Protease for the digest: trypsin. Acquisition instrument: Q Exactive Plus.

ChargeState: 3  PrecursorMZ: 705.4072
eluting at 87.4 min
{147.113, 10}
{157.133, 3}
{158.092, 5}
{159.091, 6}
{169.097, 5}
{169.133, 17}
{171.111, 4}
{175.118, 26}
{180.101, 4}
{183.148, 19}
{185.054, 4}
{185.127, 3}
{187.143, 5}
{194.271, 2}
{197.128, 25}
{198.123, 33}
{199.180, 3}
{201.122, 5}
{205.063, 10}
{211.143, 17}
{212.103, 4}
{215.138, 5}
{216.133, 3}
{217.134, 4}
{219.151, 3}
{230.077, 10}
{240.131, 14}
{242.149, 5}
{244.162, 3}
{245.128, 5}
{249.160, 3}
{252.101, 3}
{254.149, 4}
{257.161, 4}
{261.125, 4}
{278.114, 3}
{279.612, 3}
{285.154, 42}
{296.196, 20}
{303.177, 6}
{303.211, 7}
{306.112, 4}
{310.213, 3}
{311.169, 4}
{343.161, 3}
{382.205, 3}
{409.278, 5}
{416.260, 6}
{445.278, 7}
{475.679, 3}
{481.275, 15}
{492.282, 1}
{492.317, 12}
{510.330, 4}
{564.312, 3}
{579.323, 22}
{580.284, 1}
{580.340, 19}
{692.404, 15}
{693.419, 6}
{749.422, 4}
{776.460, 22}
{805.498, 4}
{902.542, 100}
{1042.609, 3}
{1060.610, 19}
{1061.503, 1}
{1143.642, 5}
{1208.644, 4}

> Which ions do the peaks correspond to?
158.092: y1-NH3 | 169.133: internal PV-CO | 171.111: b1 | 175.118: y1 | 183.148: internal PL-CO | 187.143: internal LT-CO | 197.128: internal PV | 205.063: internal M[+15.9949]G | 211.143: internal PL | 212.103: internal NP | 215.138: internal LT | 242.149: internal LGA | 257.161: a2 | 261.125: internal LM[+15.9949] | 285.154: b2 | 296.196: internal PVV | 303.177: y3 | 306.112: internal M[+15.9949]GT | 311.169: internal NPV | 382.205: b3 | 409.278: internal PVVL | 416.260: y4 | 481.275: b4 | 510.330: internal PVVLT | 579.323: y5 | 580.340: b5 | 692.404: y6 | 693.419: b6 | 776.460: b7-H2O | 805.498: y7 | 902.542: y8 | 1042.609: y10-H2O | 1060.610: y10 | 1143.642: y11-CH4SO

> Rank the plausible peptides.
[+57.0215]-INPVVLTLM[+15.9949]GTPLIYLGAR
Confidence in the match: 0.90
Alternative assignments: none close